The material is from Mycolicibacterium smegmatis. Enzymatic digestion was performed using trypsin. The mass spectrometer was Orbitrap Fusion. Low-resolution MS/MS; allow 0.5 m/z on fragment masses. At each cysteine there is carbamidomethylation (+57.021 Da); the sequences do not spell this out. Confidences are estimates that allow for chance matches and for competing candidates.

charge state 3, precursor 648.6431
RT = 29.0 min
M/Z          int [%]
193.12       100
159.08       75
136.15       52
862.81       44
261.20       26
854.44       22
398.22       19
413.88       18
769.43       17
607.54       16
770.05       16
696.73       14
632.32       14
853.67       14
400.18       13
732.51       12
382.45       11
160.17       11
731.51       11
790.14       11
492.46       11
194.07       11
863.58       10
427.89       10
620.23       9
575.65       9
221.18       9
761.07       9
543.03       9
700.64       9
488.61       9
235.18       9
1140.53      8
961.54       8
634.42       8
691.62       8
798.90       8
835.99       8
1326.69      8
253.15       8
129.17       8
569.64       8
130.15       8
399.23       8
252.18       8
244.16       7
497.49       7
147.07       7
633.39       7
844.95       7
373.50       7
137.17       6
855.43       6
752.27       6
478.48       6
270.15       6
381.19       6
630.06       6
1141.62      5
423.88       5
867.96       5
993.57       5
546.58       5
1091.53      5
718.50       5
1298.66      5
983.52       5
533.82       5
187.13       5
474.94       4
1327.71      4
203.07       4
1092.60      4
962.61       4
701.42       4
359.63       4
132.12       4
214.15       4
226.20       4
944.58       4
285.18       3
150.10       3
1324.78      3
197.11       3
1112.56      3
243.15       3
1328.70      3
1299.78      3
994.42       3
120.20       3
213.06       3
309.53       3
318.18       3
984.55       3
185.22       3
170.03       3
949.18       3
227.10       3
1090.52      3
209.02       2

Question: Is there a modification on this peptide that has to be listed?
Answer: No, none.

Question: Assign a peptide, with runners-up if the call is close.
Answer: GYWGRPHETEVSFHNK
Assignment confidence: 99%

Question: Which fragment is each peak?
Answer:
* 120.20 = F immonium
* 129.17 = y1-H2O
* 136.15 = Y immonium
* 147.07 = y1
* 159.08 = W immonium
* 193.12 = a2
* 203.07 = b2-H2O
* 221.18 = b2
* 243.15 = y2-H2O
* 244.16 = y2-NH3
* 261.20 = y2
* 381.19 = y3-NH3
* 398.22 = y3
* 427.89 = b7++
* 492.46 = b8++
* 543.03 = b9++
* 575.65 = y14+++
* 607.54 = b10++
* 620.23 = b5
* 632.32 = y5
* 633.39 = y5 isotope
* 700.64 = b12++
* 731.51 = y6
* 769.43 = y13++
* 853.67 = y14-H2O++
* 854.44 = b7
* 855.43 = b7 isotope
* 862.81 = y14++
* 961.54 = y8
* 962.61 = y8 isotope
* 983.52 = b8
* 984.55 = b8 isotope
* 1090.52 = y9
* 1324.78 = y11

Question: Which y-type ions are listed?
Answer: y1, y2, y3, y5, y6, y8, y9, y11, y13 and y14.

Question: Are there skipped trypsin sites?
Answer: None present.

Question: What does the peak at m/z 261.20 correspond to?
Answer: The peak at m/z 261.20 is the ion y2, which here means the last 2 residues (NK), charge 1+.